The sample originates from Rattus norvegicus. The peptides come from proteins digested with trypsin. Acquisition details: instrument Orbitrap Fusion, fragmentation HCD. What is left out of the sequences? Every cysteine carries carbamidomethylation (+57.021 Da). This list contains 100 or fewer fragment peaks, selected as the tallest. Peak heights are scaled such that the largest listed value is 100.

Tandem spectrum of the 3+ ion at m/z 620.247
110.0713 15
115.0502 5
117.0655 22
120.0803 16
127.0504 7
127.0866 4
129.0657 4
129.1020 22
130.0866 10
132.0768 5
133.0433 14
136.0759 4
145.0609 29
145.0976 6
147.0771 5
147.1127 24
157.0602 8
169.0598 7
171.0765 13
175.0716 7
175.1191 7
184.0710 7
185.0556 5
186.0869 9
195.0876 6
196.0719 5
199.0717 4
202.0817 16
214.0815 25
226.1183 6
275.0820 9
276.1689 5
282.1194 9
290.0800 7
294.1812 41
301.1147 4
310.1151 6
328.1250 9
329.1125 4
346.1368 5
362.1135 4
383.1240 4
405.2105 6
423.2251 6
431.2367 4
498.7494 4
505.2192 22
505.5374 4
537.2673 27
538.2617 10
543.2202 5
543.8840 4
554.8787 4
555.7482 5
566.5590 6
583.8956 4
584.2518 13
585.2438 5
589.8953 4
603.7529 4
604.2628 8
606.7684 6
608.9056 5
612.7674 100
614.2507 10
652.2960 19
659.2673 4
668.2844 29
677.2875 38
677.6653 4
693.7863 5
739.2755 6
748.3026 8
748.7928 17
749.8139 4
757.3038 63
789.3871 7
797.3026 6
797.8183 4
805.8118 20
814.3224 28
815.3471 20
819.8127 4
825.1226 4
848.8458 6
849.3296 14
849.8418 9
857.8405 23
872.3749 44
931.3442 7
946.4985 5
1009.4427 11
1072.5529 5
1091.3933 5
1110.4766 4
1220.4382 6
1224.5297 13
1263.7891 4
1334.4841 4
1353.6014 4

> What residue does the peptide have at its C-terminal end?
Lysine [K].

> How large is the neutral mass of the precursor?
1857.719 Da, which is the difference m/z − 1.00728 multiplied by 3.

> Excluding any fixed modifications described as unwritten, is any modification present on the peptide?
Yes, list deamidation on N13.

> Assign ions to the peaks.
y11²⁺ 612.7674
y13²⁺ 757.3038
y7 872.3749
y2 294.1812
y12²⁺ 677.2875
y12-H2O²⁺ 668.2844
b2 145.0609
y14²⁺ 814.3224
y4 537.2673
b3-H2O 214.0815
y1 147.1127
y15²⁺ 857.8405
y8²⁺ 505.2192
a2 117.0655
y1-H2O 129.1020
y14-NH3²⁺ 805.8118
y6 815.3471
y5 652.2960
y13-NH3²⁺ 748.7928
imm F 120.0803
internal SN 202.0817
imm H 110.0713
y15-NH3²⁺ 849.3296
imm C(cam) 133.0433
y10²⁺ 584.2518
y11 1224.5297
y8 1009.4427
parent-H2O³⁺ 614.2507
y1-NH3 130.0866
b4-H2O 328.1250
internal NC 275.0820
internal SS-H2O 157.0602
y13-H2O²⁺ 748.3026
y11-NH3²⁺ 604.2628
internal SS 175.0716
internal CE 290.0800
b2-H2O 127.0504
internal SN-H2O 184.0710
y3-H2O 405.2105
y15-H2O²⁺ 848.8458
y3 423.2251
internal HG 195.0876
b4 346.1368
y14³⁺ 543.2202
internal SS-CO 147.0771
y9²⁺ 555.7482
y2-H2O 276.1689
internal GG 115.0502
y11-H2O²⁺ 603.7529
internal SNC 362.1135
imm Y 136.0759
y9 1110.4766
b4-NH3 329.1125

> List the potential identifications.
GSSNCEGGTHGYN(+0.98)NEFK (highly likely, 95%)